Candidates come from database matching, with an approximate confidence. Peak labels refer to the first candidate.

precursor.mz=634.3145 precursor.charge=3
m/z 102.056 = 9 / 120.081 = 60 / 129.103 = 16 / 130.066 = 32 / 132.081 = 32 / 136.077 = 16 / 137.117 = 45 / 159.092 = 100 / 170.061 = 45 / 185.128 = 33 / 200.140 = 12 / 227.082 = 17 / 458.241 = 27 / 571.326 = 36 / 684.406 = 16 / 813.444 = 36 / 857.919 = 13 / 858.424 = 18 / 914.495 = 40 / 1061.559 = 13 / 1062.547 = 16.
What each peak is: 102.056 E immonium | 120.081 F immonium | 159.092 W immonium | 185.128 y(1) | 458.241 y(3) | 571.326 y(4) | 684.406 y(5) | 813.444 y(6) | 857.919 y(14)²⁺ | 858.424 y(14)²⁺ iso1 | 914.495 y(7) | 1061.559 y(8)
Potential peptides:
  WGTDEDK[+8.0142]FTEILC[+57.0215]LR[+10.0083] - firm
Formula: C71[13C]12H127N15[15N]6O27S
Theoretical neutral mass: 1899.9156 Da
Explained intensity: 63%
Backbone bonds with an ion: 8 of 14
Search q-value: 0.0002
Neutral mass: 1899.922 Da
Stretches of unproven order: G2-K7, C13-L14

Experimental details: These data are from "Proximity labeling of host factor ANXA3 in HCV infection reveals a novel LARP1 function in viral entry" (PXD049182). The sample: organism: Homo sapiens; hepatitis C virus; strain: Huh7.5; material: cell lysate streptavidin pull-down; extract: biotinylated proteins, streptavidin enrichment, in-gel trypsin digest. Peptides were generated by digestion with trypsin. Acquisition: HCD on Q Exactive.